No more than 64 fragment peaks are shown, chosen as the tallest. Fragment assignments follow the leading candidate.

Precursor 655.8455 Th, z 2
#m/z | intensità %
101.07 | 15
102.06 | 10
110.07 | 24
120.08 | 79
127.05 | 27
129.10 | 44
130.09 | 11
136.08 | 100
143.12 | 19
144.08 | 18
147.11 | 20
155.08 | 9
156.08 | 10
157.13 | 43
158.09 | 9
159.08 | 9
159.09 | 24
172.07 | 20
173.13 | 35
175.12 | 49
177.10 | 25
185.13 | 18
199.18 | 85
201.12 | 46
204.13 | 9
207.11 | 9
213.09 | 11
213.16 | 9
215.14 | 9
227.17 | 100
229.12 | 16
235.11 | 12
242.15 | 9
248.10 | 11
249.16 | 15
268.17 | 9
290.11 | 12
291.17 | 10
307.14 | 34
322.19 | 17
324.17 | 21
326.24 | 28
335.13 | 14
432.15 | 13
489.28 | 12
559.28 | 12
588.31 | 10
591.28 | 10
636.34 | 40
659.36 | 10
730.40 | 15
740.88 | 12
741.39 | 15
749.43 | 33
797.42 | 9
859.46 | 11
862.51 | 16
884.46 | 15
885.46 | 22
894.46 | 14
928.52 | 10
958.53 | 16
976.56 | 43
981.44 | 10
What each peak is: 175.12 y1 +R, 489.28 y4 +QSV, 636.34 y5 +F, 749.43 y6 +L, 862.51 y7 +L, 976.56 y8 +N, 172.07 b1 +(+57.02)-N, 335.13 b2 +Y, 158.09 y1-NH3, 432.15 b3-NH3, 144.08 a1, 307.14 a2, 101.07 imm Q, 120.08 imm F, 136.08 imm Y
Leading candidate: (+57.02)-NYNLLFQSVR - fairly confident
Modifications: carbamidomethylation on the N-terminus
Elemental formula: C59H91N17O17
Precursor mass error: -1.1 ppm
Explained intensity: 34%
Bond coverage: 7 of 9
From protein: Pyruvate kinase (PK4, Q2TSW7)
Location: 376-385
Precursor neutral mass: 1309.676 Da
Order not shown by the fragments: Q7-V9

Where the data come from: The sample originates from Phaeodactylum tricornutum. The digest was prepared with trypsin. Mass spectrometer used: Q Exactive Plus.